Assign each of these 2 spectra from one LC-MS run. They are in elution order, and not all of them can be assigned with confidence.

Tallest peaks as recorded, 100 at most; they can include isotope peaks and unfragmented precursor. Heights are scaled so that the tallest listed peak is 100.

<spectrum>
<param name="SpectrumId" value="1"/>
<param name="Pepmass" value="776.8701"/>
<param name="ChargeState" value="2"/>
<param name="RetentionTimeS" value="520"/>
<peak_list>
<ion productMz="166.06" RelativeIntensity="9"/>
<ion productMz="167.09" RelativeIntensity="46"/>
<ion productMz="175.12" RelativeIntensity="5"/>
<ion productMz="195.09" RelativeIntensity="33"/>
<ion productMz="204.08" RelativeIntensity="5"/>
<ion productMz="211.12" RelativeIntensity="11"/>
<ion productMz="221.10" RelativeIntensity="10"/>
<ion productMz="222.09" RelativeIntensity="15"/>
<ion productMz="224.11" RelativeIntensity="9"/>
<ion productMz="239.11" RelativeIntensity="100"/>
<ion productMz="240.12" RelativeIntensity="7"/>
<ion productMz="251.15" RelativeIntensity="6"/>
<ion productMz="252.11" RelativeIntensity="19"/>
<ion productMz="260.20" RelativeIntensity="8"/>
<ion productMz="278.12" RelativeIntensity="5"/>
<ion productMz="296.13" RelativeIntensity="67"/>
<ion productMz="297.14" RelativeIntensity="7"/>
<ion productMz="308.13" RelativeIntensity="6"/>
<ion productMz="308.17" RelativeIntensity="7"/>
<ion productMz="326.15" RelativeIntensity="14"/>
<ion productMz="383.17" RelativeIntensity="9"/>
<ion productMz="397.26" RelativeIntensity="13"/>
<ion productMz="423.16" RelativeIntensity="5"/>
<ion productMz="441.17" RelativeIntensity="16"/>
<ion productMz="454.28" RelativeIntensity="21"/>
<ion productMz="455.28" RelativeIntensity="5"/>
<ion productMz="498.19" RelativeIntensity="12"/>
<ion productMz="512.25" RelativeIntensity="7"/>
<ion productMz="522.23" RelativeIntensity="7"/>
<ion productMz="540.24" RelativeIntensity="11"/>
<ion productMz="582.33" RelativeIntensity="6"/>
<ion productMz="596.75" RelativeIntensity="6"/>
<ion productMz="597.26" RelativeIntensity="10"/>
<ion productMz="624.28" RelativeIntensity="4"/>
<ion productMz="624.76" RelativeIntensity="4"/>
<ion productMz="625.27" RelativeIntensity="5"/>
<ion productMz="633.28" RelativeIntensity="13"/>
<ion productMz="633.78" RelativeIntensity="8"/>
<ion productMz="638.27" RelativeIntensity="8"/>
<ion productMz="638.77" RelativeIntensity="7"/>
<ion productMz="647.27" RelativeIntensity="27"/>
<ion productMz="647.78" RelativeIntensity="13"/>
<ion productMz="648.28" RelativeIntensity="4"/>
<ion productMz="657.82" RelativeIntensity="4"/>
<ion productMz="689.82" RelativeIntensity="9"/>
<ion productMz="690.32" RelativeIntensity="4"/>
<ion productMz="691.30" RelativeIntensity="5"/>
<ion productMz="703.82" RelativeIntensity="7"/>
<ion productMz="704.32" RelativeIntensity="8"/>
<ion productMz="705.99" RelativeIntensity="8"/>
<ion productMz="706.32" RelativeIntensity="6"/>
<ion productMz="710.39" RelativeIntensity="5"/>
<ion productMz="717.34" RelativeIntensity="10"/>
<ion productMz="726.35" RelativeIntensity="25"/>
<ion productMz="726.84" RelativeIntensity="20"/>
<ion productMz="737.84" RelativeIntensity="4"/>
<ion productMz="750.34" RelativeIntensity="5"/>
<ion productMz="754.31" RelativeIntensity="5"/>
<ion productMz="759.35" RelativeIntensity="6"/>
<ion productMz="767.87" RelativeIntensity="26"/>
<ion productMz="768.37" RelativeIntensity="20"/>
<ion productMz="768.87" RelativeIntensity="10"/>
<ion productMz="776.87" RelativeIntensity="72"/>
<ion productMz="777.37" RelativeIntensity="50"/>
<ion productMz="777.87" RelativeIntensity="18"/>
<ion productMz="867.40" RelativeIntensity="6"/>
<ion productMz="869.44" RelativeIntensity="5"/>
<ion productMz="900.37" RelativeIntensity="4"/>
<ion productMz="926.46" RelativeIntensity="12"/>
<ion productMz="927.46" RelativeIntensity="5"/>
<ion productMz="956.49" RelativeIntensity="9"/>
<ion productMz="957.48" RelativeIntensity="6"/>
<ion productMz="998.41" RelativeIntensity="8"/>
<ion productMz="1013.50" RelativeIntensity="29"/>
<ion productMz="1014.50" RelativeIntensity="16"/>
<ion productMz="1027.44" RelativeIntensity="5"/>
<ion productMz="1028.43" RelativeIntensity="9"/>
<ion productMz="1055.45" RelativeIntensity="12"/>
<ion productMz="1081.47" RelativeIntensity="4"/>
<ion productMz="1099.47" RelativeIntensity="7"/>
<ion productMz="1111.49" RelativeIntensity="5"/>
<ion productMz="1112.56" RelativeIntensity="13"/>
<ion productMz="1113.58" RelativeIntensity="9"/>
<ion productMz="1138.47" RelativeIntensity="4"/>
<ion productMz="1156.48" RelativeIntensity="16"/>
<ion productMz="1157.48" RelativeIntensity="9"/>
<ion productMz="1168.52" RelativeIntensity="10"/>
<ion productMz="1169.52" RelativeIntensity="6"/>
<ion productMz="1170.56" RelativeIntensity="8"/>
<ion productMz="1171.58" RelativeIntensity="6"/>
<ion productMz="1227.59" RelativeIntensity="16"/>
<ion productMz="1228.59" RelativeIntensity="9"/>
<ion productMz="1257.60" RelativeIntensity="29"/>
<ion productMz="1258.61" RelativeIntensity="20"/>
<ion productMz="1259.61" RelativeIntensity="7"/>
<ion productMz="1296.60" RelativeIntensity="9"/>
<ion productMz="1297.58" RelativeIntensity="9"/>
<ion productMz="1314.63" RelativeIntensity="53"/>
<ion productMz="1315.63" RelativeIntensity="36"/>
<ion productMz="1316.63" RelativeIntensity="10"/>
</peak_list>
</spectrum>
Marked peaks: 260.20 = y2+ | 454.28 = y3+ | 582.33 = y4+ | 710.39 = y5+ | 926.46 = y7+ | 1013.50 = y8+ | 1112.56 = y9+ | 1227.59 = y10+ | 1314.63 = y11+ | 657.82 = y11++ | 726.35 = y12++ | 239.11 = b2+ | 326.15 = b3+ | 441.17 = b4+ | 540.24 = b5+ | 1099.47 = b10+ | 647.27 = b11++ | 703.82 = b12++ | 1297.58 = y11-NH3+ | 717.34 = y12-H2O++ | 221.10 = b2-H2O+ | 308.13 = b3-H2O+ | 423.16 = b4-H2O+ | 522.23 = b5-H2O+ | 638.27 = b11-H2O++ | 211.12 = a2+ | 512.25 = a5+ | 767.87 = precursor-H2O++ | 776.87 = precursor++ | 308.17 = internal H[Carbamidomethyl]L | 240.12 = b2+ isotope | 455.28 = y3+ isotope | 638.77 = b11-H2O++ isotope | 647.78 = b11++ isotope | 648.28 = b11++ 2nd isotope | 704.32 = b12++ isotope | 726.84 = y12++ isotope | 768.37 = precursor-H2O++ isotope | 768.87 = precursor-H2O++ 2nd isotope | 777.37 = precursor++ isotope | 777.87 = precursor++ 2nd isotope | 927.46 = y7+ isotope | 1014.50 = y8+ isotope | 1228.59 = y10+ isotope | 1315.63 = y11+ isotope | 1316.63 = y11+ 2nd isotope
Suggested sequence: THSDVSSEQQH[Carbamidomethyl]LK
Certainty: more likely than not
Alternative assignments: THSDVSSE[Carbamidomethyl]QQHLK, less likely
Same sequence; the site is what is uncertain.
Observed mass: 1551.726 Da

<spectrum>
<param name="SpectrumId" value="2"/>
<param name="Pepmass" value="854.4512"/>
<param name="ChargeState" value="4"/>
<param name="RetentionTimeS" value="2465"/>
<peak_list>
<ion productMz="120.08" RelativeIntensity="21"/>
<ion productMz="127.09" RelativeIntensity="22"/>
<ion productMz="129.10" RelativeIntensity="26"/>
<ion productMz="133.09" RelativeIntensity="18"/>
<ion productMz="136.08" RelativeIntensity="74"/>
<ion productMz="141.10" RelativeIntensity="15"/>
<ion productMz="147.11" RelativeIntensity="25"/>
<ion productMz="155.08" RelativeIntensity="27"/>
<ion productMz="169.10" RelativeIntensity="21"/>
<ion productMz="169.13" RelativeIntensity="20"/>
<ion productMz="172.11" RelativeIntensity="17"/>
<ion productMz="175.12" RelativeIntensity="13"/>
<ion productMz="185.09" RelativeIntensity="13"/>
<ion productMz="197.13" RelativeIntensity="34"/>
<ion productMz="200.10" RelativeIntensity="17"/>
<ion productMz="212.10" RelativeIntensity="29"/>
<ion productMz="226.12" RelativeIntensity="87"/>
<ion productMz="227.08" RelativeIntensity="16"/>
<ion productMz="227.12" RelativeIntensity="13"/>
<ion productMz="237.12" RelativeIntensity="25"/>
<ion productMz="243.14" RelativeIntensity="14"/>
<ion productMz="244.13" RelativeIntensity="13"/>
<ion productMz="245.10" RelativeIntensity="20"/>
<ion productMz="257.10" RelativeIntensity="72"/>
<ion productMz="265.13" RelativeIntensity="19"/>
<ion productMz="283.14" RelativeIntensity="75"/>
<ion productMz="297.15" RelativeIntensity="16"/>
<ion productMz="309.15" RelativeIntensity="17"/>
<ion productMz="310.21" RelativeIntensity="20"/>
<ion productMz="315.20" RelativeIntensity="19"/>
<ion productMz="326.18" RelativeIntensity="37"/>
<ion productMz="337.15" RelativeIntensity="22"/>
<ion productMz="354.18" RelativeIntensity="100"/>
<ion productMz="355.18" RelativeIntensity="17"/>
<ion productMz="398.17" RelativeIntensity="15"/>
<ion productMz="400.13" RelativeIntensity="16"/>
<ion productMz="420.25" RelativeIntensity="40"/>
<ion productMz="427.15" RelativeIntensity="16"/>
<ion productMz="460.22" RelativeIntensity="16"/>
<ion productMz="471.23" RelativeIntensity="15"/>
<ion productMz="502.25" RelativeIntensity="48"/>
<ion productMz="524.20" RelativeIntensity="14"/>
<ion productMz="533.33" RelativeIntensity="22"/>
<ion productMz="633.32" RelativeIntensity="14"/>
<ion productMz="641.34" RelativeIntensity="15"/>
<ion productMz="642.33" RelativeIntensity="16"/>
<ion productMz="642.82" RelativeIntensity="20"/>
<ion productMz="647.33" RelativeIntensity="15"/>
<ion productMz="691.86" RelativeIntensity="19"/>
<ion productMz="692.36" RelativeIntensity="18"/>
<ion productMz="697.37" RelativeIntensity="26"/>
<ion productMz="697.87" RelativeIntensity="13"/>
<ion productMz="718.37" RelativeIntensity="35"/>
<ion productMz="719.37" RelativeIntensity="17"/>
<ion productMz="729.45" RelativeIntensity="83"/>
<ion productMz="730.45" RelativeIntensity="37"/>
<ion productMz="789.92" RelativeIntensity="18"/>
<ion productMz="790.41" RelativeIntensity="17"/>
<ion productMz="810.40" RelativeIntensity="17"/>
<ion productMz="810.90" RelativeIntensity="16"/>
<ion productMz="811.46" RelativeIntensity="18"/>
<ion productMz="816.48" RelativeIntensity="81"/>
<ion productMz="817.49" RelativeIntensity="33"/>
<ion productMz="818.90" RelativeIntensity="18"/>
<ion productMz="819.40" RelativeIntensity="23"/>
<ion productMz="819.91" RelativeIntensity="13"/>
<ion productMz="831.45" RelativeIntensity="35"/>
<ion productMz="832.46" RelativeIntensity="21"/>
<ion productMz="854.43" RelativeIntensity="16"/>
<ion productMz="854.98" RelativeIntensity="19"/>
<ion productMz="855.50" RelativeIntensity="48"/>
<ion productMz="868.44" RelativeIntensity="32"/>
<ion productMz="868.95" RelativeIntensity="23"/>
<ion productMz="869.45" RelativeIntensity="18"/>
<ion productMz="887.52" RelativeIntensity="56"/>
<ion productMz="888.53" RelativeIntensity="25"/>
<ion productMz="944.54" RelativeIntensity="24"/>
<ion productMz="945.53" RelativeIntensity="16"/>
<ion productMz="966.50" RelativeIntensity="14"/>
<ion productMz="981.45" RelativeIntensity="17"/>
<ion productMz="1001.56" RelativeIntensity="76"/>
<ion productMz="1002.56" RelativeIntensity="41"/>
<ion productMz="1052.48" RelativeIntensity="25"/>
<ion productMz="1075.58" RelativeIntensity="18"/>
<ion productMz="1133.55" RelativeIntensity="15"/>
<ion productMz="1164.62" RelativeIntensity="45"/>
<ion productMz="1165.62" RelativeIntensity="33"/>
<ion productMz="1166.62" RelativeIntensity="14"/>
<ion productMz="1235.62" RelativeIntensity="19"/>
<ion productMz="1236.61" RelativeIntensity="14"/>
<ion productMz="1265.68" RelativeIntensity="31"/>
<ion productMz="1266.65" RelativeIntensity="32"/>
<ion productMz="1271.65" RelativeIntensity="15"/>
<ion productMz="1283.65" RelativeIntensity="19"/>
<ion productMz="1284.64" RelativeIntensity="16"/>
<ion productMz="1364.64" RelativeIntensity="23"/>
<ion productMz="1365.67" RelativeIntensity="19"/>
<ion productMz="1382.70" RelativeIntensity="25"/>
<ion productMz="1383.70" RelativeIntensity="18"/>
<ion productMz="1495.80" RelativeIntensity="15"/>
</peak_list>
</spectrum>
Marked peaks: 147.11 = y1+ | 420.25 = y4+ | 533.33 = y5+ | 729.45 = y7+ | 816.48 = y8+ | 887.52 = y9+ | 1001.56 = y10+ | 1164.62 = y11+ | 1265.68 = y12+ | 697.37 = y13++ | 155.08 = b2+ | 283.14 = b3+ | 354.18 = b4+ | 818.90 = b17++ | 868.44 = b18++ | 129.10 = y1-H2O+ | 315.20 = y3-H2O+ | 831.45 = y16-NH3++ | 265.13 = b3-H2O+ | 337.15 = b4-NH3+ | 810.40 = b17-NH3++ | 966.50 = b20-H2O++ | 1382.70 = b28-H2O++ | 127.09 = a2+ | 326.18 = a4+ | 141.10 = internal AP-CO | 169.10 = internal AP | 169.13 = internal PV-CO | 172.11 = internal QA-CO | 185.09 = internal SP | 197.13 = internal PV | 200.10 = internal QA | 226.12 = internal PQ | 297.15 = internal PQA | 310.21 = internal PVI | 460.22 = internal PAGYA | 136.08 = imm. Y | 227.12 = internal PQ isotope | 355.18 = b4+ isotope | 697.87 = y13++ isotope | 730.45 = y7+ isotope | 810.90 = b17-NH3++ isotope | 817.49 = y8+ isotope | 819.40 = b17++ isotope | 868.95 = b18++ isotope | 869.45 = b18++ 2nd isotope | 888.53 = y9+ isotope | 1002.56 = y10+ isotope | 1165.62 = y11+ isotope | 1166.62 = y11+ 2nd isotope
Suggested sequence: GPQAPAGYANVATHSTLVLTAQTYNASPVISSVK with an M+1 precursor
Certainty: highly likely
Calculated monoisotopic mass: 3412.7627 Da
Bond coverage: 15 of 33
Observed mass: 3413.776 Da (M+1 peak)
Order not fixed by the main ion series: G1-P2, P5-L17, L19-A21, P28-V29, S31-V33

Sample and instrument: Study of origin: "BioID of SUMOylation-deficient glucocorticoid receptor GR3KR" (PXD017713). Organism of origin: Homo sapiens. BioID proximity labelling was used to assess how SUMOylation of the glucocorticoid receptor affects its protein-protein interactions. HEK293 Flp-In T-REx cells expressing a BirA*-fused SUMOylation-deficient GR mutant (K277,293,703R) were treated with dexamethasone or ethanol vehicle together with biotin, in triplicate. Recorded for this sample: strain: Flp-In 293 T-REx; material: cells; genotype: BirA*-GR3KR SUMOylation-deficient glucocorticoid receptor (K277,293,703R), tetracycline-inducible; treatment: dexamethasone; time: 6 h; extract: Strep-Tactin biotin pull-down. Enzyme: trypsin. The measurements used LTQ Orbitrap Elite as the mass spectrometer and HCD for fragmentation.